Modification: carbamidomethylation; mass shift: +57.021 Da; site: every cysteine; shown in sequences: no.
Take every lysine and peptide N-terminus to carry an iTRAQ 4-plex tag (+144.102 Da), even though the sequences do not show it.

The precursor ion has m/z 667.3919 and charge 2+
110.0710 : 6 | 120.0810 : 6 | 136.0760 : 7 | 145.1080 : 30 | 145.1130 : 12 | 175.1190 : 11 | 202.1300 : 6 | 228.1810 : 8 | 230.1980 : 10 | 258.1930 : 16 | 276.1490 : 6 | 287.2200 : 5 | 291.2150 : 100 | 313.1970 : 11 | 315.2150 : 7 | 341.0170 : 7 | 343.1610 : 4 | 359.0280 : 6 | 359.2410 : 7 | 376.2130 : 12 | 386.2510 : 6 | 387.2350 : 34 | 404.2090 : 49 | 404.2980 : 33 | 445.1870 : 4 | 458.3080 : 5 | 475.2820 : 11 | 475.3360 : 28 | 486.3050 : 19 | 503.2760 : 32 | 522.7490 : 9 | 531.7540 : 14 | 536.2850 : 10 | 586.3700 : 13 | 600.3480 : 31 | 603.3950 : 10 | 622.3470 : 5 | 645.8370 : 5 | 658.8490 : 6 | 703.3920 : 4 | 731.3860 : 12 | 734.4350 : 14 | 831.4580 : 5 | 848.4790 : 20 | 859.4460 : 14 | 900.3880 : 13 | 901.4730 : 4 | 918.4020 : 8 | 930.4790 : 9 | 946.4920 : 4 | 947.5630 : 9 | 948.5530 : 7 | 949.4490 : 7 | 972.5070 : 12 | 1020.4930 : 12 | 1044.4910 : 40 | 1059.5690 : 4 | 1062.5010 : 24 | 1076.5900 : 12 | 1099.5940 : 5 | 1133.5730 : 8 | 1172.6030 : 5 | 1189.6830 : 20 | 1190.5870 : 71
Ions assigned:
* 145.11 = tag ion
* 230.20 = a_1
* 258.19 = b_1
* 291.22 = y_1
* 343.16 = internal EVN
* 359.24 = a_2
* 387.24 = b_2
* 404.30 = y_2
* 445.19 = internal NMQA
* 458.31 = a_3
* 475.34 = y_3
* 486.31 = b_3
* 586.37 = y_4-NH3
* 600.35 = b_4
* 603.40 = y_4
* 703.39 = a_5
* 731.39 = b_5
* 734.44 = y_5
* 831.46 = y_6-NH3
* 848.48 = y_6
* 859.45 = b_6
* 930.48 = b_7
* 1059.57 = y_8-NH3
* 1076.59 = y_8
Sequences that fit:
  LEVNMQALK (0.99)
PTMs: only the fixed ones | Error: +1.0 ppm | Matched intensity: 46% | Taxon: Mus musculus | Observed mass: 1332.769 Da

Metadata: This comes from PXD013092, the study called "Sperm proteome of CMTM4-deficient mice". The sample comes from Mus musculus. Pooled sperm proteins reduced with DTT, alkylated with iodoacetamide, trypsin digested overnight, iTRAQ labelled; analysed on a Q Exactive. enzyme=trypsin. Spectra from Q Exactive.